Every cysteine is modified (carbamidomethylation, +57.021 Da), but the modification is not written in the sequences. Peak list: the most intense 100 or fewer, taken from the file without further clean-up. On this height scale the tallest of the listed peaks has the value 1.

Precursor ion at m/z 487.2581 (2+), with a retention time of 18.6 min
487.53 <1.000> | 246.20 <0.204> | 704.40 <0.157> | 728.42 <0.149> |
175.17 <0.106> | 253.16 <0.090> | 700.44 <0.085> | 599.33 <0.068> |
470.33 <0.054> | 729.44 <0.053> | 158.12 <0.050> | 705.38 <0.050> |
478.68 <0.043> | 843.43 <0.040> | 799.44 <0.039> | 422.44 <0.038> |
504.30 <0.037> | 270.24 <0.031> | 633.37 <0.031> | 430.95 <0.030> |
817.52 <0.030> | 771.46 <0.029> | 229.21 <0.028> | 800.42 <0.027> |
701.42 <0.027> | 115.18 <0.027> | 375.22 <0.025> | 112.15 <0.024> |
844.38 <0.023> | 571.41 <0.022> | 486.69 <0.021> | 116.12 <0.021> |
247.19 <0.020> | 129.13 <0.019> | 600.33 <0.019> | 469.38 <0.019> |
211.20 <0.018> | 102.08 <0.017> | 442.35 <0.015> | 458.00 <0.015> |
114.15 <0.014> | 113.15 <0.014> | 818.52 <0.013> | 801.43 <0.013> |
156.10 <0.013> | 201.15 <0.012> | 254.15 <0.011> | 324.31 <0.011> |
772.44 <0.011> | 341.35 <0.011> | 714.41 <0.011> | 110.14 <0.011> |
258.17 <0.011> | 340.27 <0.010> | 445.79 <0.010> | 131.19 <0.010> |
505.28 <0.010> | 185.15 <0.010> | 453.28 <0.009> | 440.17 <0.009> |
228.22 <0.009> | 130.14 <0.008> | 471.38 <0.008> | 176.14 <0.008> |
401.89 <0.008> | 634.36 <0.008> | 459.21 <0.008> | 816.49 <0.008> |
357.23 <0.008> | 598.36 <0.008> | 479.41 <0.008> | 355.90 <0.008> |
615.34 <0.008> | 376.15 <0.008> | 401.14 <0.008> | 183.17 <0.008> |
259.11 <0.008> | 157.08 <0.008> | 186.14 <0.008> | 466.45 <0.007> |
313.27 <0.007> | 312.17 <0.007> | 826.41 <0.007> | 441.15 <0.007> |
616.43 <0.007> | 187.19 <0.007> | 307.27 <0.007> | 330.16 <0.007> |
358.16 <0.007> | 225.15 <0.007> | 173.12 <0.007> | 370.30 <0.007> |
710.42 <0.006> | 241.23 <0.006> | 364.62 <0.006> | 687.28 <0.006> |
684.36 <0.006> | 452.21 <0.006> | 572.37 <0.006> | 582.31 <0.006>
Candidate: LRAEEEAR
ID confidence: 90%
Mods: none | Formula: C39H68N14O15 | Monoisotopic mass: 972.4989 Da | Error: +2.9 ppm | Share of listed intensity explained: 41% | Bond coverage: 7 of 7 | Precursor neutral mass: 972.502 Da | Residues whose order the peaks leave open: none
Assignments: 175.17 [y1] | 246.20 [y2] | 375.22 [y3] | 504.30 [y4] | 633.37 [y5] | 704.40 [y6] | 430.95 [y7++] | 270.24 [b2] | 341.35 [b3] | 470.33 [b4] | 599.33 [b5] | 728.42 [b6] | 799.44 [b7] | 158.12 [y1-NH3] | 228.22 [y2-H2O] | 229.21 [y2-NH3] | 357.23 [y3-H2O] | 615.34 [y5-H2O] | 843.43 [y7-NH3] | 324.31 [b3-NH3] | 452.21 [b4-H2O] | 453.28 [b4-NH3] | 582.31 [b5-NH3] | 710.42 [b6-H2O] | 313.27 [a3] | 571.41 [a5] | 771.46 [a7] | 376.15 [y3 M+1] | 471.38 [b4 M+1] | 505.28 [y4 M+1] | 600.33 [b5 M+1] | 634.36 [y5 M+1] | 705.38 [y6 M+1] | 729.44 [b6 M+1] | 844.38 [y7-NH3 M+1]

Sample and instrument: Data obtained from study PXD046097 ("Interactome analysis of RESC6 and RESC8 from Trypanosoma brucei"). Biological source: Trypanosoma brucei. For digestion, trypsin was used. Mass spectrometer Orbitrap Fusion Lumos, fragmentation HCD. Fragment m/z values are accurate only to about 0.5.